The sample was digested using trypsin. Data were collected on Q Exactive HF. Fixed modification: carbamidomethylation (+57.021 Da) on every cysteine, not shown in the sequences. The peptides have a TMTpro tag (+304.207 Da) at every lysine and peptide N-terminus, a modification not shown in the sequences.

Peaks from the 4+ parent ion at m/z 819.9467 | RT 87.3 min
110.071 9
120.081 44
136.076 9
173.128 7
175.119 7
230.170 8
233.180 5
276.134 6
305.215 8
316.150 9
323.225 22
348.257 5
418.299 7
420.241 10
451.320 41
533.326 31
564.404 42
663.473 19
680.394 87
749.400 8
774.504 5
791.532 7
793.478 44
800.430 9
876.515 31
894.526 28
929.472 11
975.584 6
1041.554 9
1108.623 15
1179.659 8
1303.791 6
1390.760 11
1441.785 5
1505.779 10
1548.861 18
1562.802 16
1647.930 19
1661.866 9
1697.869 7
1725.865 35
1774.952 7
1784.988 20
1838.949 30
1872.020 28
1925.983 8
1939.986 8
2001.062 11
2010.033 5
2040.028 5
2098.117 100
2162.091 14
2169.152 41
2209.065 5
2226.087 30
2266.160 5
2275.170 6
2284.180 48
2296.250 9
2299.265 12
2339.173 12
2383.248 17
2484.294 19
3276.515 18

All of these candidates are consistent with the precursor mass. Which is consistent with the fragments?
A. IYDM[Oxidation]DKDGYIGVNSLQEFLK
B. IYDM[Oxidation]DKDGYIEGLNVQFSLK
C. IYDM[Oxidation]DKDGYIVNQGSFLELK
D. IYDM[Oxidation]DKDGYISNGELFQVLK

Option D.

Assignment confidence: probable, 95%
Peaks accounted for: 120.081 is imm. F | 564.404 is y2 | 451.320 is y1 | 1725.865 is b9 | 2226.087 is b14 | 1838.949 is b10 | 663.473 is y3 | 1562.802 is b8 | 2162.091 is b14-64 | 2339.173 is b15 | 1390.760 is b6 | 1505.779 is b7 | 136.076 is imm. Y | 1661.866 is b9-64 | 305.215 is tag ion | 1925.983 is b11 | 791.532 is y4 | 1697.869 is a9 | 418.299 is b1 | 1774.952 is b10-64 | 2275.170 is b15-64 | 1441.785 is b7-64 | 2040.028 is b12 | 2209.065 is b14-17 | 774.504 is y4-17